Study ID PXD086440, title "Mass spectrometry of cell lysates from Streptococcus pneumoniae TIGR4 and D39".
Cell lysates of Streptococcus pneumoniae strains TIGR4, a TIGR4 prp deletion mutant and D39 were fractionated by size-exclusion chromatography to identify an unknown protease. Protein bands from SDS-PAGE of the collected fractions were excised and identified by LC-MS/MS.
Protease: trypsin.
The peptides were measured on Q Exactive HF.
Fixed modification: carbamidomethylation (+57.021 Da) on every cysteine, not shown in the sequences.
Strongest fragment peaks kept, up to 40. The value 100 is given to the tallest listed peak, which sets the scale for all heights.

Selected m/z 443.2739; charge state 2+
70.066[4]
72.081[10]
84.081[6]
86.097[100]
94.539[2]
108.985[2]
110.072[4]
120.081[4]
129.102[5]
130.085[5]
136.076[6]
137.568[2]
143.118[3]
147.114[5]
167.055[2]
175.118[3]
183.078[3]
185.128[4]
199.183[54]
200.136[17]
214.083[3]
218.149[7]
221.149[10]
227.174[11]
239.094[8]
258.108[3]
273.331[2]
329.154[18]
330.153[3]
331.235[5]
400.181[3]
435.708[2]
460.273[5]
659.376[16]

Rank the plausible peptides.
LLAQELAK
Assignment confidence: 99%
Also possible: nothing close

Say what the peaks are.
147.114  y1
218.149  y2
331.235  y3
460.273  y4
659.376  y6
227.174  b2
129.102  y1-18
130.085  y1-17
199.183  a2
185.128  int. LA
258.108  int. QE
84.081  imm K-17
86.097  imm L/I

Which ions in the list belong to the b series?
b2.

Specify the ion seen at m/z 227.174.
The ion at m/z 227.174 is b2, corresponding to the first 2 residues (LL), charge 1+.

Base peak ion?
m/z 86.097 is assigned as imm L/I, that is, the immonium ion of leucine or isoleucine.